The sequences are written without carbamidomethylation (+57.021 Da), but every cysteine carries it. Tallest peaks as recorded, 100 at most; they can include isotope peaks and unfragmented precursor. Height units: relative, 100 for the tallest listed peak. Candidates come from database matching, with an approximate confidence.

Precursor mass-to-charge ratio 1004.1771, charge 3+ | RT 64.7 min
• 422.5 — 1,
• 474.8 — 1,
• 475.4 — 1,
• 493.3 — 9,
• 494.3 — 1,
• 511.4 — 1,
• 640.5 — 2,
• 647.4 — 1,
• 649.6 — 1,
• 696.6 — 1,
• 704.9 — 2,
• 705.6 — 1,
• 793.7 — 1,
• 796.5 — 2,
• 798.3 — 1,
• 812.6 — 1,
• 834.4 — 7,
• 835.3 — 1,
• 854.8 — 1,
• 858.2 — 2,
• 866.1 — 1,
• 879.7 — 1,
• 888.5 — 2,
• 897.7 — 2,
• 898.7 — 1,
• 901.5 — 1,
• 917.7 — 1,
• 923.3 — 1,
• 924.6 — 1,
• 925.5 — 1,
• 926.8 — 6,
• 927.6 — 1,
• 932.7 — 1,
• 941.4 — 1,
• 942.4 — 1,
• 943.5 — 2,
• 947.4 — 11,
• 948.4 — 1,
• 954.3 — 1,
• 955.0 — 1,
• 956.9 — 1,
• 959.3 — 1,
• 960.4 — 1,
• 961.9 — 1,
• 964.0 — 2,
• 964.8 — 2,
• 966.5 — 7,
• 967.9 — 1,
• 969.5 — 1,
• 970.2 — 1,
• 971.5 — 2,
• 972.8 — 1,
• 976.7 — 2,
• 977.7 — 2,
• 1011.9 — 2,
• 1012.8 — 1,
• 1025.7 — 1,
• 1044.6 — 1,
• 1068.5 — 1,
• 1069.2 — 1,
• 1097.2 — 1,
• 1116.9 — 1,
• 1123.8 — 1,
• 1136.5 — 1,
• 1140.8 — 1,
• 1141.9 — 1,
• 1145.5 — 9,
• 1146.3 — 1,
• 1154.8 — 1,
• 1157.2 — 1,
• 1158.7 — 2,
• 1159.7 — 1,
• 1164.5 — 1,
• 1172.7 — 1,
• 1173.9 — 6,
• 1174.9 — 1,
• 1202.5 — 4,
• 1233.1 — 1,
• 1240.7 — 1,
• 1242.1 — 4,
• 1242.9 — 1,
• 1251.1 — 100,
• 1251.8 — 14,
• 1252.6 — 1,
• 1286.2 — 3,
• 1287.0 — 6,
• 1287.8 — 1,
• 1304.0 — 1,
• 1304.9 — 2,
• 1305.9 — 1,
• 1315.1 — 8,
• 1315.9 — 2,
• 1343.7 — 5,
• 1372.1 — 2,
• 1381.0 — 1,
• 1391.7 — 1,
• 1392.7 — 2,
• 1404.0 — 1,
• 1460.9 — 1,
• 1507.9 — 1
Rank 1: GGGPGGGAPGGPGLGLGSLGEERFPVVNTAYGR [near certain]
PTMs: none
Molecular formula: C131H204N40O42
Calculated mass: 3009.5057 Da
Mass error: +1.3 ppm
Intensity explained: 63%
Cleavages seen: 11 of 32
Measured neutral mass: 3009.509 Da
Cleavage: one end was not made by the enzyme
Peaks accounted for: y9 at 976.7, y17++ at 926.8, y22++ at 1145.5, y23++ at 1173.9, y24++ at 1202.5, y25++ at 1251.1, y25+++ at 834.4, y26++ at 1286.2, y27++ at 1315.1, y28++ at 1343.7, y30+++ at 947.4, y31+++ at 966.5, b8-H2O at 493.3, b8-H2O isotope at 494.3

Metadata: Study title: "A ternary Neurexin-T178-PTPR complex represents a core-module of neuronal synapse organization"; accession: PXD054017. Species listed for the study: Mus musculus and Rattus norvegicus. Sample details: material: brain membrane fraction; treatment: affinity purification with anti-NLGN2; method: Orbitrap Elite, CID top10. Protease used: trypsin. The fragment scans are low resolution (about ±0.5 m/z).